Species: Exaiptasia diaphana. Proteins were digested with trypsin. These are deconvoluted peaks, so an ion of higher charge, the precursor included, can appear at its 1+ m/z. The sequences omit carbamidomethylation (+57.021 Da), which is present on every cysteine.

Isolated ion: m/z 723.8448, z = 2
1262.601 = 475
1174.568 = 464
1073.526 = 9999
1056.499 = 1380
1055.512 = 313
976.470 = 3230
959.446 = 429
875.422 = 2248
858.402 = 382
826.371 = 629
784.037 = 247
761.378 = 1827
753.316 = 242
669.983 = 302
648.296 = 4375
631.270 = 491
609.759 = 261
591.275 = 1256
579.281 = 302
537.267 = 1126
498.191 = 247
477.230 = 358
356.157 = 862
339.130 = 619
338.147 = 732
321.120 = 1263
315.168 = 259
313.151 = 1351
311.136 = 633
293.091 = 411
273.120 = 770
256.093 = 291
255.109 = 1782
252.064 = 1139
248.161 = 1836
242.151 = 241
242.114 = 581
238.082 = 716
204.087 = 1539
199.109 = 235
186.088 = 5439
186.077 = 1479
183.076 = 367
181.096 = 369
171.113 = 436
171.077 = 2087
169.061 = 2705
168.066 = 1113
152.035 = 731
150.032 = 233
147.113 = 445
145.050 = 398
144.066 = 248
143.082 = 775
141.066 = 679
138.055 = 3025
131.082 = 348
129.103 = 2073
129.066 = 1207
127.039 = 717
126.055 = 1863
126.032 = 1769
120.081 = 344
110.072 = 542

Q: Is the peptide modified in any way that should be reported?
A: No, there is none to report.

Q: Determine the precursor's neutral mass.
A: Mass (neutral) 1445.675 Da, computed as (m/z − 1.00728) × 2.

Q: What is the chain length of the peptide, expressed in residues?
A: Number of residues: 14.

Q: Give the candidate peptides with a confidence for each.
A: GQSTPTNLGNNDTK (99%)

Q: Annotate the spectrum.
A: y1-18 129.103; y1 147.113; b2-17 169.061; internal LG 171.113; internal TP-18 181.096; b2 186.088; internal TP 199.109; y2 248.161; b3-18 255.109; b3-17 256.093; b3 273.120; internal PTN 313.151; b4-18 356.157; y4 477.230; y10(2+) 537.267; y11-17(2+) 579.281; y5 591.275; y6-17 631.270; y6 648.296; y7 761.378; y8-17 858.402; y8 875.422; y9-17 959.446; y9 976.470; y10-18 1055.512; y10-17 1056.499; y10 1073.526; y11 1174.568

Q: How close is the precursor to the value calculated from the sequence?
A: The calculated m/z equals 723.8446; accordingly, the error equals +0.3 ppm.

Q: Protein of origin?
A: Transcription elongation regulator 1 (A0A913Y3N7), residues 665 to 678.

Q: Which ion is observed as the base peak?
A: The ion y10 accounts for m/z 1073.526: the last 10 residues (PTNLGNNDTK), charge 1+.

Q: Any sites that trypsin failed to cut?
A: Missed cleavages: none.